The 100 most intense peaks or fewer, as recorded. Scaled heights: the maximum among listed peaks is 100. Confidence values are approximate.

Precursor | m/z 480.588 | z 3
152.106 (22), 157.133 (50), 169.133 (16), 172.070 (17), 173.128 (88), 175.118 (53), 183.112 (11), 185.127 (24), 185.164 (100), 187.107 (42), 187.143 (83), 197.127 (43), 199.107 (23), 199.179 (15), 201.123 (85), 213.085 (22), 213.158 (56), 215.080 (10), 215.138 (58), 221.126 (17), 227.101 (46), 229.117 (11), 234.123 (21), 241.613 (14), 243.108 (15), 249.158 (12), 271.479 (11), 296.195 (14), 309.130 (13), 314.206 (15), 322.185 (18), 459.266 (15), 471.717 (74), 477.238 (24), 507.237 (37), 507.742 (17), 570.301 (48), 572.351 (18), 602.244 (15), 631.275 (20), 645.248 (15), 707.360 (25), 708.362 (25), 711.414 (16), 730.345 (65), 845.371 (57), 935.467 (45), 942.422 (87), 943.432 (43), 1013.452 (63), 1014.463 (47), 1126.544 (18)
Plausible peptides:
1) LTVIAPDVGGGFGSK plus a sodium ion in place of a proton (+21.982 Da), site not determined (toss-up)
Precursor neutral mass: 1438.742 Da
Fragment matches: {"172.07": "int(GGG)", "187.14": "a2", "197.13": "b2-H2O", "215.14": "b2", "296.20": "b3-H2O", "314.21": "b3", "471.72": "y10++", "477.24": "y5-H2O", "507.24": "y11++", "507.74": "y11++ isotope", "708.36": "y8", "845.37": "y9", "942.42": "y10", "943.43": "y10 isotope", "1013.45": "y11", "1014.46": "y11 isotope", "1126.54": "y12"}

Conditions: Protease for the digest: trypsin. Source instrument: Q Exactive.